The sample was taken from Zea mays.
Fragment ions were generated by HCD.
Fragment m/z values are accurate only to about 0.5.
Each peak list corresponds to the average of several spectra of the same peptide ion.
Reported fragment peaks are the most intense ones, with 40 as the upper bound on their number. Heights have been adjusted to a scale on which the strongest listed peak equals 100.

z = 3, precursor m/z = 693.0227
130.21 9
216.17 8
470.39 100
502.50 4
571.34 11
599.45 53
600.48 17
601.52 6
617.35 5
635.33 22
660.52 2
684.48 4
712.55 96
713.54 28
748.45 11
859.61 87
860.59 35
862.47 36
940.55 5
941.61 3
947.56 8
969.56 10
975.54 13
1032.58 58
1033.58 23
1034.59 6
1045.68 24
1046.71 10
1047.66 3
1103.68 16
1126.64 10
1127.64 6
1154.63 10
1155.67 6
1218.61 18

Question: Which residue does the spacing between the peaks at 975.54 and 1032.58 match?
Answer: The distance between the peaks is 57.04, which fits the residue mass of glycine (G), 57.02.

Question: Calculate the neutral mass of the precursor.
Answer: 2076.046 Da, the result of (m/z minus 1.00728) times 3.

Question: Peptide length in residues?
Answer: It contains 17 residues.

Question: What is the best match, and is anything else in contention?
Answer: ERSM[Oxidation]DINLGWFLEPVVR
Probability correct: 99%

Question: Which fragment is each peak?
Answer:
- 470.39: y4+
- 599.45: y5+
- 712.55: y6+
- 859.61: y7+
- 1045.68: y8+
- 635.33: b5+
- 748.45: b6+
- 862.47: b7+
- 975.54: b8+
- 1032.58: b9+
- 1218.61: b10+
- 617.35: b5-H2O+
- 947.56: a8+
- 600.48: y5+ M+1
- 713.54: y6+ M+1
- 860.59: y7+ M+1
- 1033.58: b9+ M+1
- 1046.71: y8+ M+1

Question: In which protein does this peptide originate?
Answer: 4-hydroxy-7-methoxy-3-oxo-3,4-dihydro-2H-1,4-benzoxazin-2-yl glucoside beta-D-glucosidase 2, chloroplastic (GLU2, Q41761), residues 330 to 346.

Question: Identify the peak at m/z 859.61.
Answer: Ion y7+ is the peak at m/z 859.61: the last 7 residues (FLEPVVR), charge 1+.

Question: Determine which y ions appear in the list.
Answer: y4, y5, y6, y7 and y8.